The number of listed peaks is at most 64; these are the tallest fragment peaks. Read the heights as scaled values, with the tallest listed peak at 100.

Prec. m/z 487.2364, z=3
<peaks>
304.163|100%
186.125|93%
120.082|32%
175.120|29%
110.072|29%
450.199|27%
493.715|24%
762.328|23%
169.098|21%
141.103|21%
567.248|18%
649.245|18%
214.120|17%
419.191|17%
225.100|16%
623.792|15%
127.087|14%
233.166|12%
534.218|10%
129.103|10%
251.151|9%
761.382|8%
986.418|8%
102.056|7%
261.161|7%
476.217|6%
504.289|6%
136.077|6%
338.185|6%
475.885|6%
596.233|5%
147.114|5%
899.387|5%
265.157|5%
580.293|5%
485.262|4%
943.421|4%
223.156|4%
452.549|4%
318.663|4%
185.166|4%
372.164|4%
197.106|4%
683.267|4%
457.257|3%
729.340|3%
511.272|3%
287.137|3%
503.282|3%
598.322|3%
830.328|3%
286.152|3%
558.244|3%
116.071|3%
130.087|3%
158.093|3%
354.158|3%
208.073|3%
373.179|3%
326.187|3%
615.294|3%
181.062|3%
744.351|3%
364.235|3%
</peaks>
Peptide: NVLFSHLDDN[Deamidated]ER (confidence 99%)
Theoretical neutral mass: 1458.6739 Da
Error: +9.2 ppm
Intensity explained: 73%
Cleavages seen: 10 of 11
Protein match: cAMP-dependent protein kinase type I-alpha regulatory subunit (PRKAR1A, P10644)
Protein positions: 135-146
Precursor neutral mass: 1458.687 Da
Order not fixed by the main ion series: N1-V2
Fragment ions: y1+ = 175.120, y2+ = 304.163, y3+ = 419.191, y4+ = 534.218, y5+ = 649.245, y6+ = 762.328, y7+ = 899.387, y7++ = 450.199, y8+ = 986.418, y8++ = 493.715, y9++ = 567.248, y10++ = 623.792, b2+ = 214.120, y1-NH3+ = 158.093, y2-H2O+ = 286.152, y2-NH3+ = 287.137, y9-H2O++ = 558.244, a2+ = 186.125, int. SH-CO = 197.106, int. HL-CO = 223.156, int. SH = 225.100, int. LF-CO = 233.166, int. HL = 251.151, int. LF = 261.161, int. SHL = 338.185, immonium E = 102.056, immonium H = 110.072, immonium F = 120.082

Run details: The sample was sourced from Homo sapiens. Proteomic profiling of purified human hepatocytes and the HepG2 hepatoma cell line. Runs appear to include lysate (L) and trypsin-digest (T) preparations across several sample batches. Digestion: trypsin. Fragmentation: HCD.